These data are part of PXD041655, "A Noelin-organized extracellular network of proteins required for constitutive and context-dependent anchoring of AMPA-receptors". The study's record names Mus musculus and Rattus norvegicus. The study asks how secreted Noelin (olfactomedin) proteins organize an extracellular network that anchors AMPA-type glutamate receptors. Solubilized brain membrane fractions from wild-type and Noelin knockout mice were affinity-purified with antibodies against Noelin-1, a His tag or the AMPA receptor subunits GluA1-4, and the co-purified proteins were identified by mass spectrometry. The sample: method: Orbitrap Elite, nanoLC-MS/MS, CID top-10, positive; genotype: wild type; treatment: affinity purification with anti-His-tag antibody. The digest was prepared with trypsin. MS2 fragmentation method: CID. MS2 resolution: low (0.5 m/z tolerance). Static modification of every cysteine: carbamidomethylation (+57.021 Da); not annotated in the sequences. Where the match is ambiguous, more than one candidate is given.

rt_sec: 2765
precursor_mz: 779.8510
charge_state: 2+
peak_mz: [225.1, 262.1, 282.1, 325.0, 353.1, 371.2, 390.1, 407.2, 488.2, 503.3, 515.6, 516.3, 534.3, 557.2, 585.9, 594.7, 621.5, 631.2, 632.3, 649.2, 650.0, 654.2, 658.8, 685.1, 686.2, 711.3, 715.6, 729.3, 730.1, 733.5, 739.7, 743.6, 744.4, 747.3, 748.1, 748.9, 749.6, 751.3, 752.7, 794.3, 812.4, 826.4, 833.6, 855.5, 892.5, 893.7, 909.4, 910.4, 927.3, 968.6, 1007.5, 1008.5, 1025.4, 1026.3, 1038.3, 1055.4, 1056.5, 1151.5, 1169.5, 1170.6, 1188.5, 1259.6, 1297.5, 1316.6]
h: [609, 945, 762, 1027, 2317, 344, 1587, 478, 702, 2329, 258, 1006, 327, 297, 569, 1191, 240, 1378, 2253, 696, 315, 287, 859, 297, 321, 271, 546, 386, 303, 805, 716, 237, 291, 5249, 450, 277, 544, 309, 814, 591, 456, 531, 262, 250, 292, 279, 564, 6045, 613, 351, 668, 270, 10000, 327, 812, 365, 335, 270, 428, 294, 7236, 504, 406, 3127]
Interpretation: EIGAYDYDELQSR
Estimated confidence: very high, 99%
Molecular formula: C67H99N17O26
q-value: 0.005
Observed mass: 1557.687 Da
Peptide ends: one end was not made by the enzyme
Residues whose order the peaks leave open: E1-I2, S12-R13
Peak labels:
225.1	b2-H2O
262.1	y2
282.1	b3-H2O
353.1	b4-H2O
371.2	b4
390.1	y3
503.3	y4
516.3	b5-H2O
534.3	b5
594.7	y9²⁺
631.2	b6-H2O
632.3	y5
649.2	b6
650.0	b6 iso1
658.8	y11²⁺
729.3	y6-H2O
747.3	y6
794.3	b7-H2O
812.4	b7
892.5	y7-H2O
909.4	b8-H2O
910.4	y7
927.3	b8
1007.5	y8-H2O
1008.5	y8-H2O iso1
1025.4	y8
1026.3	y8 iso1
1038.3	b9-H2O
1151.5	b10-H2O
1169.5	b10
1170.6	b10 iso1
1188.5	y9
1259.6	y10
1297.5	b11
1316.6	y11